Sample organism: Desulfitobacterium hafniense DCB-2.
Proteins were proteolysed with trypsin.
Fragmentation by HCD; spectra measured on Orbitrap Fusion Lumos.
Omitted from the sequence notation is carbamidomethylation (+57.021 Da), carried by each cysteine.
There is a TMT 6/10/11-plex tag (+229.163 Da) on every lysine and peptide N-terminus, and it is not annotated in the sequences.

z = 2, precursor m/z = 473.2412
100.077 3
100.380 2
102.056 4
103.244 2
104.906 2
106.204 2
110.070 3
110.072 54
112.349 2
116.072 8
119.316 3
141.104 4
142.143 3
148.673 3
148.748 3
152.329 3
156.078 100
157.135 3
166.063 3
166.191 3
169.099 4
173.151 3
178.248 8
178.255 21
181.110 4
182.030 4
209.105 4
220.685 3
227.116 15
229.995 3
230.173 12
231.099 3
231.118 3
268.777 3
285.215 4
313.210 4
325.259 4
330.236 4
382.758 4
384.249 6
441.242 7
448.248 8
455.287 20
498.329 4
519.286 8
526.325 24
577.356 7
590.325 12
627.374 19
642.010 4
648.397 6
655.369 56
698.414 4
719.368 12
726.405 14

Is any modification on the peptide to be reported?
Yes. Mods: oxidation on M1.

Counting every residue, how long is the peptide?
7 residues.

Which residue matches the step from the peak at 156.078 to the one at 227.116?
The gap comes to 71.038. The residue that fits is alanine (A), residue mass 71.037.

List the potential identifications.
  M[+15.9949]AAAEAH (0.98)

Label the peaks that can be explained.
imm(E) (102.056) | imm(H) (110.072) | y(1) (156.078) | y(2)-H2O (209.105) | y(2) (227.116) | cleaved tag (230.173) | b(2)-CH4SO (384.249) | prec-CH4SO 2+ (441.242) | b(2) (448.248) | b(3)-CH4SO (455.287) | b(3) (519.286) | b(4)-CH4SO (526.325) | b(4) (590.325) | b(5)-CH4SO (655.369) | b(5) (719.368) | b(6)-CH4SO (726.405)

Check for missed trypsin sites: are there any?
Zero missed sites.

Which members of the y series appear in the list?
y1 and y2.

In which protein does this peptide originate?
Cytochrome bd ubiquinol oxidase subunit I (Dhaf_1310, B8G248), residues 250 to 256.

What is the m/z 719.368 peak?
m/z 719.368 is due to b(5), that is, the first 5 residues (MAAAE), charge 1+.